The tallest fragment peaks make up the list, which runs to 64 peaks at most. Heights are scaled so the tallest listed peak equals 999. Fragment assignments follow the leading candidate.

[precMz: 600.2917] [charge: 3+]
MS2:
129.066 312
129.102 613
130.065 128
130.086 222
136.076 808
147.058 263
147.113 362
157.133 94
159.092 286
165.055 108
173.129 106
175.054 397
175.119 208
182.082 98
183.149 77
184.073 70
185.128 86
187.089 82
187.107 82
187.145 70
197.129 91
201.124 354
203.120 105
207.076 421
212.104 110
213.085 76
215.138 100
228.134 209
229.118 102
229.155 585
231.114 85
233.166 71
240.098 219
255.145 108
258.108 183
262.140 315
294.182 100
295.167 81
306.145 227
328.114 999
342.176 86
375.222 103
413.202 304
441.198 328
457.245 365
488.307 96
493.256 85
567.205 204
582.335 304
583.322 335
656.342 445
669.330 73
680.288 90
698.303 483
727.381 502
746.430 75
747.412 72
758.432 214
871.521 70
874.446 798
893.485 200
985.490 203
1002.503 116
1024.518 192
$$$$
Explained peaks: y1-18 at 129.102 | y1-17 at 130.086 | imm Y at 136.076 | y1 at 147.113 | b2-18 at 240.098 | b2 at 258.108 | y2 at 294.182 | internal PDD at 328.114 | internal PDDI at 441.198 | y3 at 457.245 | b5-18 at 567.205 | y5 at 656.342 | b6-18 at 680.288 | b6 at 698.303 | y6 at 727.381 | y7 at 874.446 | y8-17 at 985.490 | y8 at 1002.503
Top hit: EQPDDIVQFAAQYFK [almost certain]
Chemical formula: C83H119N19O26
Monoisotopic mass: 1797.8574 Da
Precursor mass error: -2.3 ppm
Share of listed intensity explained: 48%
Bond coverage: 9 of 14
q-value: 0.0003
Protein: Sperm surface protein Sp17 (NEMVEDRAFT_v1g90602, A7RR24)
Protein positions: 30-44
Species: Nematostella vectensis

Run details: Source organism: Nematostella vectensis. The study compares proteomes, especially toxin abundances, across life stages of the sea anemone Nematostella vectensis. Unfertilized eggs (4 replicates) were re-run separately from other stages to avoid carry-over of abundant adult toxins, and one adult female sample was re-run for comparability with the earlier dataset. Cleaved with trypsin. The spectra were recorded on Q Exactive. Charge deconvolution was applied to those fragments whose charge was readable.